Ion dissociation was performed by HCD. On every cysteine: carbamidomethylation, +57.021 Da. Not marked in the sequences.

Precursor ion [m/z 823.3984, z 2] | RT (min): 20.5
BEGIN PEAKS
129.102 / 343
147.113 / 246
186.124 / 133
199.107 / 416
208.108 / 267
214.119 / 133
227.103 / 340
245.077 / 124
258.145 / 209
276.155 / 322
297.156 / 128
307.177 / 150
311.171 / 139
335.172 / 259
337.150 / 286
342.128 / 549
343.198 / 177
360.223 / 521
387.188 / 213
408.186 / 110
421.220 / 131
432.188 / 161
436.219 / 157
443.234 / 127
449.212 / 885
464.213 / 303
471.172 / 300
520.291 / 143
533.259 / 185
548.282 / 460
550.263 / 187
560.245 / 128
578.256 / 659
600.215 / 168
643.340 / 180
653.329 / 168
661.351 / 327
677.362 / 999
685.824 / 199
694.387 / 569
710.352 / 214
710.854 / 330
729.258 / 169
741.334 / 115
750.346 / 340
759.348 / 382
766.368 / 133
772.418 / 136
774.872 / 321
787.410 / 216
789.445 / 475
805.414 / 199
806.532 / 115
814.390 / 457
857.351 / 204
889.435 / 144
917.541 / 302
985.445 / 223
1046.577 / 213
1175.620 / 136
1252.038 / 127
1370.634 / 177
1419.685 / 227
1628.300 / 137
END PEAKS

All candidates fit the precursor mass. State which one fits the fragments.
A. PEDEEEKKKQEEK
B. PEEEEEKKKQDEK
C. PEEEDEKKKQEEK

Final answer: A, PEDEEEKKKQEEK.

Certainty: confident
Ions assigned: 129.102 y1-H2O; 147.113 y1; 199.107 a2; 227.103 b2; 245.077 int(ED); 258.145 y2-H2O; 276.155 y2; 342.128 b3; 387.188 y3-H2O; 471.172 b4; 533.259 y4; 600.215 b5; 643.340 y5-H2O; 661.351 y5; 685.824 b11++; 710.352 y11++; 710.854 y11++ M+1; 729.258 b6; 741.334 b12-H2O++; 750.346 b12++; 766.368 y12-NH3++; 772.418 y6-NH3; 774.872 y12++; 789.445 y6; 814.390 prec-H2O++; 857.351 b7; 917.541 y7; 985.445 b8; 1046.577 y8; 1175.620 y9; 1370.634 b11; 1419.685 y11